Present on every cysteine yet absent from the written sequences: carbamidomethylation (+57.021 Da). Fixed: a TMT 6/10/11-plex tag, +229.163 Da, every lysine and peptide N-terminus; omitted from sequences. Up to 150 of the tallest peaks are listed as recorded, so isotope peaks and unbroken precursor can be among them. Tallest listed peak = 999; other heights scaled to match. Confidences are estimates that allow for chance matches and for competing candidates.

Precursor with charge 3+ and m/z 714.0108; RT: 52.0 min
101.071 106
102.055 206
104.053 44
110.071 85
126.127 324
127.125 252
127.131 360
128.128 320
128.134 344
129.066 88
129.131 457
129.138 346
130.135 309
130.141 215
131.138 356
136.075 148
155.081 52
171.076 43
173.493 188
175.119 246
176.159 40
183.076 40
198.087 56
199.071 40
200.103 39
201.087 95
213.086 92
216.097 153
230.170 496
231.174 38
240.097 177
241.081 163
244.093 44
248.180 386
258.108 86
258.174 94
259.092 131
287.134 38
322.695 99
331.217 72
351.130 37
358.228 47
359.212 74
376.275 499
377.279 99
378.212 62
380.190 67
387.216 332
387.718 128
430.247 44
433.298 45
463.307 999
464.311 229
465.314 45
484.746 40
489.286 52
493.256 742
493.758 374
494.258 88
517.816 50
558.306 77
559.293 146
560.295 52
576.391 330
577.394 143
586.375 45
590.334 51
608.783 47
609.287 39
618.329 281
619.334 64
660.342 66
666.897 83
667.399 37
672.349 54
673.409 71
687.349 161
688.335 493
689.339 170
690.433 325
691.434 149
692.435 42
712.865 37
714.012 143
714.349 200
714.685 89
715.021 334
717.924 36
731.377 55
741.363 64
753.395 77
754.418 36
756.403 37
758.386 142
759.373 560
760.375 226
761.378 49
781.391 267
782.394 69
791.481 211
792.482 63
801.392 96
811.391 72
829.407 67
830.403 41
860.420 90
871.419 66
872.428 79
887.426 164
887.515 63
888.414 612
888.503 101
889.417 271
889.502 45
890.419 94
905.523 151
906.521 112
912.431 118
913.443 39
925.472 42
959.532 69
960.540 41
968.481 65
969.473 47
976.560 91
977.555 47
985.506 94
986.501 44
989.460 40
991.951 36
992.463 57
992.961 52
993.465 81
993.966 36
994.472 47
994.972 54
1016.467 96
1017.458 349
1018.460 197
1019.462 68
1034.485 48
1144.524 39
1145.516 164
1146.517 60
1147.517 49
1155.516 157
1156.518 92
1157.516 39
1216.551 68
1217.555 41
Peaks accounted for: 175.119 y1 | 258.174 y4^2 | 322.695 y5^2 | 387.216 y6^2 | 985.506 y8 | 493.256 y8^2 | 331.217 b1 | 489.286 b3 | 618.329 b4 | 781.391 b5 | 912.431 b6 | 1155.516 b8 | 756.403 y6-17 | 378.212 y6-18^2 | 871.419 y7-17 | 968.481 y8-17 | 484.746 y8-17^2 | 590.334 a4 | 753.395 a5 | 714.012 parent^3 | 101.071 imm Q | 102.055 imm E | 104.053 imm M | 136.075 imm Y | 230.170 intact tag | 126.127 reporter ion | 127.125 reporter ion | 127.131 reporter ion | 128.128 reporter ion | 128.134 reporter ion | 129.131 reporter ion | 129.138 reporter ion | 130.135 reporter ion | 130.141 reporter ion | 131.138 reporter ion | 231.174 intact tag M+1 | 387.718 y6^2 M+1 | 493.758 y8^2 M+1 | 494.258 y8^2 M+2 | 619.334 b4 M+1 | 714.349 parent^3 M+1 | 714.685 parent^3 M+2 | 782.394 b5 M+1 | 913.443 b6 M+1 | 986.501 y8 M+1 | 1156.518 b8 M+1 | 1157.516 b8 M+2
Ranked matches:
  TGTEYMQDPDEEALRR (confident, 99%)
PTMs: only the fixed ones
Elemental formula: C86[13C]4H143N24[15N]O33S
Theoretical neutral mass: 2139.0105 Da
Error: +0.0 ppm
Matched intensity: 41%
Cleavages seen: 10 of 15
Termini: one end was not made by the enzyme
Order taken from the database: G2-T3, Q7-D8, P9-D10, A13-R15

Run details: Organism(s): Sus scrofa domesticus. The sample: strain: Large White; material: myocardial tissue. Cleavage enzyme: trypsin. The fragmentation method was HCD, and the measurements were made on Orbitrap Fusion.